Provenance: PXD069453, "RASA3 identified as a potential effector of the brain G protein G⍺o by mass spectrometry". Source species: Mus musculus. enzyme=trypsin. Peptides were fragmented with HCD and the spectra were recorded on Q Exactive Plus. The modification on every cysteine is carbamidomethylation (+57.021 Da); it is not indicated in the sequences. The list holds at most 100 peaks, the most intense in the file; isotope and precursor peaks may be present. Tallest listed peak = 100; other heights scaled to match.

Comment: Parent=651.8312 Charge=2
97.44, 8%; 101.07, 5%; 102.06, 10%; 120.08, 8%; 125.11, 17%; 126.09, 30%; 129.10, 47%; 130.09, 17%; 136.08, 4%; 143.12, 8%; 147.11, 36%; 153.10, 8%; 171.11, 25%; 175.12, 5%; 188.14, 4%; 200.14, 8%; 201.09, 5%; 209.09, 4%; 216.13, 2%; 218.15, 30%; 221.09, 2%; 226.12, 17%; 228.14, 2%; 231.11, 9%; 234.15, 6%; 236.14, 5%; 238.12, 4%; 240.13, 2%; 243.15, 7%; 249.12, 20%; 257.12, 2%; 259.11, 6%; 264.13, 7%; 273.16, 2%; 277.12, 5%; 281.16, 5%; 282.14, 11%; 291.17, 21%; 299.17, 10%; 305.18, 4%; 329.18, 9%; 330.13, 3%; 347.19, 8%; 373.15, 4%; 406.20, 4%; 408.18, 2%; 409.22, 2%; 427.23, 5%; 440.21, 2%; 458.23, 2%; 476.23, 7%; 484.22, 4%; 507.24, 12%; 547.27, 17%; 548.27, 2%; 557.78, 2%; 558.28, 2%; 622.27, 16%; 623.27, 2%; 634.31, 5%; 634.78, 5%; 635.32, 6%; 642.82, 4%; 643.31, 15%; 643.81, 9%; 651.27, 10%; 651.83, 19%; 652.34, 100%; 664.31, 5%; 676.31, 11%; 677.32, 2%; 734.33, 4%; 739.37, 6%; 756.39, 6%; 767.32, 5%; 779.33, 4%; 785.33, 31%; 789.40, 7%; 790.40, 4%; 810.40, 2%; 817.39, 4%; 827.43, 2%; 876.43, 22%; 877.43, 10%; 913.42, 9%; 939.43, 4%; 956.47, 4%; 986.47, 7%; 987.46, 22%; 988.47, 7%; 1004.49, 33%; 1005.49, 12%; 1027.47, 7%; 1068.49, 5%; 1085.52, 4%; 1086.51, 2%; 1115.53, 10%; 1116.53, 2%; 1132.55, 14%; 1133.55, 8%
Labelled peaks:
147.11	y1 +K
218.15	y2 +A
347.19	y3 +E
476.23	y4 +E
547.27	y5 +A
676.31	y6 +E
789.40	y7 +L
876.43	y8 +S
1004.49	y9 +Q
1132.55	y10 +Q
171.11	b1 +[Acetyl]-K
299.17	b2 +Q
427.23	b3 +Q
756.39	b6 +SLE
827.43	b7 +A
956.47	b8 +E
1085.52	b9 +E
129.10	y1-H2O
130.09	y1-NH3
200.14	y2-H2O
329.18	y3-H2O
458.23	y4-H2O
986.47	y9-H2O
987.46	y9-NH3
1115.53	y10-NH3
557.78	y10-H2O++
281.16	b2-H2O
282.14	b2-NH3
409.22	b3-H2O
739.37	b6-NH3
810.40	b7-NH3
939.43	b8-NH3
1068.49	b9-NH3
143.12	a1
642.82	p-H2O++
643.31	p-NH3++
651.83	p++
201.09	int EA
257.12	int QQ
330.13	int EAE
101.07	immonium Q
102.06	immonium E
548.27	y5 13C
558.28	y10-H2O++ 13C
643.81	p-NH3++ 13C
677.32	y6 13C
790.40	y7 13C
877.43	y8 13C
988.47	y9-NH3 13C
1005.49	y9 13C
1086.51	b9 13C
1116.53	y10-NH3 13C
1133.55	y10 13C
Possible peptides: {"[Acetyl]-KQQSLEAEEAK": "90%"}
Mods: acetylation on the N-terminus
Calculated mass: 1301.6463 Da
Precursor mass error: +1.2 ppm
Intensity explained: 54%
Backbone bonds with an ion: 10 of 10
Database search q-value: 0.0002
Measured neutral mass: 1301.648 Da